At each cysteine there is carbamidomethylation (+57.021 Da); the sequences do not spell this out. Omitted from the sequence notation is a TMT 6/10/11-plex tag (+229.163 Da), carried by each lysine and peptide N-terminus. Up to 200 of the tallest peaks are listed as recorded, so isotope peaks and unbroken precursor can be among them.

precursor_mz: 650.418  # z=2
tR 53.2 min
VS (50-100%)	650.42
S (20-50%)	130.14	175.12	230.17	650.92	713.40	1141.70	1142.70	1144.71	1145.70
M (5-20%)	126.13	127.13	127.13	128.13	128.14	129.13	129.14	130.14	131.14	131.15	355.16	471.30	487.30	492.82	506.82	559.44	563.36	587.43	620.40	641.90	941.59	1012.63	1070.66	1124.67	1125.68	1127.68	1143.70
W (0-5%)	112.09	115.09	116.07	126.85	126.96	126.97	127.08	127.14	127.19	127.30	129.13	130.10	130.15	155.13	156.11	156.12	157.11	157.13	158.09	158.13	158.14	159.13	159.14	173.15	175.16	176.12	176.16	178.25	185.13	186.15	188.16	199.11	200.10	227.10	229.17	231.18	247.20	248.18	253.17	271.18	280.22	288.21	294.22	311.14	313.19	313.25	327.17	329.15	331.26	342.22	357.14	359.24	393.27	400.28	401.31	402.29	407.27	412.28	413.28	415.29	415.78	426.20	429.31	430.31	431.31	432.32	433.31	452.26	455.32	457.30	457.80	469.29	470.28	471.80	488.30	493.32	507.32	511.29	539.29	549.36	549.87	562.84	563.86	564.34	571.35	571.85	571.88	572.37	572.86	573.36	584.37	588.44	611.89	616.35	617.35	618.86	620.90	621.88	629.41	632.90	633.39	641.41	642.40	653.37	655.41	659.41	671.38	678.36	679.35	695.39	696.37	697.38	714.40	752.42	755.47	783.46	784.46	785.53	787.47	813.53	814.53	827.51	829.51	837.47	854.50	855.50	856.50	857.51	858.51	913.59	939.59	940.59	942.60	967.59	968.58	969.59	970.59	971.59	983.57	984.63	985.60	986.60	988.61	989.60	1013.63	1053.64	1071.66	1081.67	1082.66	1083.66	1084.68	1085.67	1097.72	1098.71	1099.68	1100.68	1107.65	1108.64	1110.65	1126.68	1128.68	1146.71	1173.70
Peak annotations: y(1) +R (175.12) | y(2) +L (288.21) | y(3) +A (359.24) | y(4) +Q (487.30) | y(5) +E (616.35) | y(6) +P (713.40) | b(1) +K (587.43) | b(3) +PE (813.53) | b(4) +Q (941.59) | b(4)++ (471.30) | b(5) +A (1012.63) | b(5)++ (506.82) | b(6)++ +L (563.36) | y(1)-H2O (157.11) | y(1)-NH3 (158.09) | y(2)-NH3 (271.18) | y(3)-NH3 (342.22) | y(4)-H2O (469.29) | y(4)-NH3 (470.28) | y(6)-H2O (695.39) | y(6)-NH3 (696.37) | a(1) (559.44) | a(3) (785.53) | a(4) (913.59) | a(5) (984.63) | p-H2O++ (641.41) | p-NH3++ (641.90) | p++ (650.42) | int EQA-H2O (311.14) | int QAL (313.19) | int EQA (329.15) | int PEQ (355.16) | int PEQA (426.20) | int PEQAL (539.29) | imm R-NH3 (112.09) | whole tag (230.17) | reporter ion (126.13) | reporter ion (127.13) | reporter ion (127.13) | reporter ion (127.14) | reporter ion (128.13) | reporter ion (128.14) | reporter ion (129.13) | reporter ion (129.13) | reporter ion (129.14) | reporter ion (130.14) | reporter ion (130.14) | reporter ion (130.15) | reporter ion (131.14) | reporter ion (131.15) | y(1) isotope (176.12) | whole tag isotope (231.18) | b(4)++ isotope (471.80) | y(4) isotope (488.30) | b(5)++ isotope (507.32) | b(6)++ isotope (563.86) | b(1) isotope (588.44) | y(5) isotope (617.35) | p-NH3++ isotope (642.40) | p++ isotope (650.92) | y(6)-NH3 isotope (697.38) | y(6) isotope (714.40) | b(3) isotope (814.53) | b(4) isotope (942.60) | b(5) isotope (1013.63)
Matches:
1. KPEQALR - almost certain, 99%
Mods: only the fixed ones
Calculated mass: 1298.8076 Da
Matched intensity: 61%
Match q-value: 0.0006
Protein match: Methyl-accepting chemotaxis sensory transducer (Dhaf_4393, B8FVJ6)
Location: 130-136
Protein's organism: Desulfitobacterium hafniense
Precursor neutral mass: 1298.821 Da
Order taken from the database: none

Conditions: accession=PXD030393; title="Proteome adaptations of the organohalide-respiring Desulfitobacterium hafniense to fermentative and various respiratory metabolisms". The biological material was derived from Desulfitobacterium hafniense DCB-2. Sample details: strain: DCB-2; material: cells; extract: OFF-Gel peptide fraction; fraction: 12. The proteins had been digested by trypsin. Precursors were fragmented using HCD; instrument: Orbitrap Fusion Lumos.